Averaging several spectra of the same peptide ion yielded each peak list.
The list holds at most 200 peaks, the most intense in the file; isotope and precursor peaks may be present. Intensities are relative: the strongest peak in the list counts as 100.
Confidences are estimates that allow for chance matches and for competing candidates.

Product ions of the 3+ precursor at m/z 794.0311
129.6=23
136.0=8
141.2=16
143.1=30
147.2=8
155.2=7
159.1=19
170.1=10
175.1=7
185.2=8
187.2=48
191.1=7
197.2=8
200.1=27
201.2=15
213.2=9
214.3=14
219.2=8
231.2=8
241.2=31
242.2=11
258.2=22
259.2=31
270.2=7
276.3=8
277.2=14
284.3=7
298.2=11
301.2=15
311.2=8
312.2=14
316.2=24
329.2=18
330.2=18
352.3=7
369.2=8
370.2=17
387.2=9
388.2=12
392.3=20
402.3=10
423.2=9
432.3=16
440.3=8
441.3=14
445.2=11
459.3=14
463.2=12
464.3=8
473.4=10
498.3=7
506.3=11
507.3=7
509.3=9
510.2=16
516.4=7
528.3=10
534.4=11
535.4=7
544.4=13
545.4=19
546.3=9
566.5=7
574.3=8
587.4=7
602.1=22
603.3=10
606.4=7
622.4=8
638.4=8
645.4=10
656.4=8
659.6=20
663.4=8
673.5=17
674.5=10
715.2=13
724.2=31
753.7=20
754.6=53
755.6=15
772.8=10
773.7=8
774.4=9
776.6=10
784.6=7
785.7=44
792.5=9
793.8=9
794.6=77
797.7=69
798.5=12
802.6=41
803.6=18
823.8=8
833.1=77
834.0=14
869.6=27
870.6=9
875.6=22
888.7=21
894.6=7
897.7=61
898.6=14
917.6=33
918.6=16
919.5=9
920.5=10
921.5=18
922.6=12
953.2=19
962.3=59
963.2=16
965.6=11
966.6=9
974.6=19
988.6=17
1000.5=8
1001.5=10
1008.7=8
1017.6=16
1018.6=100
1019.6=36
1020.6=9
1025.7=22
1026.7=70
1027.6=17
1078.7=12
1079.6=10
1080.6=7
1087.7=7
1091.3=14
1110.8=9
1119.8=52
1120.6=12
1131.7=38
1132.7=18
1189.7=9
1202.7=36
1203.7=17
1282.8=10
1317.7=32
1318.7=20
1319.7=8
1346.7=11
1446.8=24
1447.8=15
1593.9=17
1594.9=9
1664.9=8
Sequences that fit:
  AAGEEEEAFEDALTDEQLREK - 99%
Modifications: none
Formula: C99H154N26O42
Monoisotopic mass: 2379.0714 Da
Share of listed intensity explained: 46%
Cleavages seen: 19 of 20
Ions assigned: 1018.6 is y(8), 833.1 is y(14) 2+, 1026.7 is y(17) 2+, 797.7 is y(13) 2+, 897.7 is y(15) 2+, 962.3 is y(16) 2+, 1119.8 is y(19) 2+, 802.6 is y(6), 1131.7 is y(9), 1019.6 is y(8) isotope, 1202.7 is y(10), 917.6 is y(7), 1317.7 is y(11), 724.2 is y(12) 2+, 259.2 is y(2)-NH3, 143.1 is b(2), 200.1 is b(3), 1446.8 is y(12), 258.2 is y(2)-H2O, 602.1 is y(10) 2+, 1318.7 is y(11) isotope, 659.6 is y(11) 2+, 545.4 is y(4), 803.6 is y(6) isotope, 329.2 is b(4), 1132.7 is y(9) isotope, 673.5 is y(5), 1203.7 is y(10) isotope, 1593.9 is y(13), 432.3 is y(3), 301.2 is a(4), 1447.8 is y(12) isotope, 1091.3 is y(18) 2+, 528.3 is y(4)-NH3, 1001.5 is y(8)-NH3, 546.3 is y(4) isotope, 1594.9 is y(13) isotope, 1664.9 is y(14), 656.4 is y(5)-NH3, 276.3 is y(2), 147.2 is y(1), 311.2 is b(4)-H2O, 784.6 is y(6)-H2O, 566.5 is y(9) 2+, 587.4 is b(6)

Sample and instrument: The sample comes from Zea mays. How were the ions fragmented? By HCD. Low-resolution MS/MS; allow 0.5 m/z on fragment masses.